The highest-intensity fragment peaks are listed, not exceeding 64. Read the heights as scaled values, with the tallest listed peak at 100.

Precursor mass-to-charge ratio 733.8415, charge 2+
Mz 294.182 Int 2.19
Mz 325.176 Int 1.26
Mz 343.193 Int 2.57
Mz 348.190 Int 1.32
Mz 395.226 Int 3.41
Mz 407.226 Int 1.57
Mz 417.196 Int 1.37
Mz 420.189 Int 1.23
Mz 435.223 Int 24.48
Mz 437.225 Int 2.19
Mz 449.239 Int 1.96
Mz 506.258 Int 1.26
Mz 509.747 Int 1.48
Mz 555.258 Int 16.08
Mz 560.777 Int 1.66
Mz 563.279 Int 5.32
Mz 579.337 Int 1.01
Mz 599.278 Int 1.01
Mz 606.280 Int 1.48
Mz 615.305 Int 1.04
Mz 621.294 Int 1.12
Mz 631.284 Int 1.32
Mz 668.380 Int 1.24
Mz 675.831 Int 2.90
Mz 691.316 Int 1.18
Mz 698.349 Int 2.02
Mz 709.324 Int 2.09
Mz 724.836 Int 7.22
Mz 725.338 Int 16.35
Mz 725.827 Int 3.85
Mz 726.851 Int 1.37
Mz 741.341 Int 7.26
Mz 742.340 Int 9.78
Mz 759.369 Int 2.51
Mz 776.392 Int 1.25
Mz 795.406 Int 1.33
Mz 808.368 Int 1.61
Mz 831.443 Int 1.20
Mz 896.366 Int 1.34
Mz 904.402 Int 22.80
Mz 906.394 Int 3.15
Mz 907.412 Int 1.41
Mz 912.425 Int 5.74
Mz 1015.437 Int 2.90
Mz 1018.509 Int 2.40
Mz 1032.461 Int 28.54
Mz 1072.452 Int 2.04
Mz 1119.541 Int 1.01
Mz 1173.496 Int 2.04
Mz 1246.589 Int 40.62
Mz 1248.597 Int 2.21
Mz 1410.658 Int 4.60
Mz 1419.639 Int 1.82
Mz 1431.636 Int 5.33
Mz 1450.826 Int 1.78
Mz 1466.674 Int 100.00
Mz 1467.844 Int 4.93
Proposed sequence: GYK(+86.04)QYWC(+57.02)TFK
Estimated confidence: strong
Mods: hydroxyisobutyrylation on K3 and carbamidomethylation on C7 | Chemical formula: C70H95N15O18S | Intensity explained: 78% | Bonds covered: 7 of 9 | Protein: Fermitin family homolog 2 (Fermt2, Q8CIB5) | Protein's organism: Mus musculus | Observed mass: 1465.668 Da
Assignments:
mz,ion
294.182,y2
395.226,y3
407.226,a3
435.223,b3
506.258,YK(+86.04)Q internal
555.258,y4
563.279,b4
709.324,b5-NH3
724.836,precursor-H2O++
725.338,precursor-NH3++
741.341,y5
904.402,y6
912.425,b6
1015.437,y7-NH3
1032.461,y7
1072.452,b7
1173.496,b8
1246.589,y8
1466.674,precursor

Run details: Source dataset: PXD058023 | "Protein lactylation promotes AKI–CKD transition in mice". Species sampled: Mus musculus. The peptides result from digestion with trypsin. Recorded on timsTOF Pro. Charge deconvolution was applied to those fragments whose charge was readable.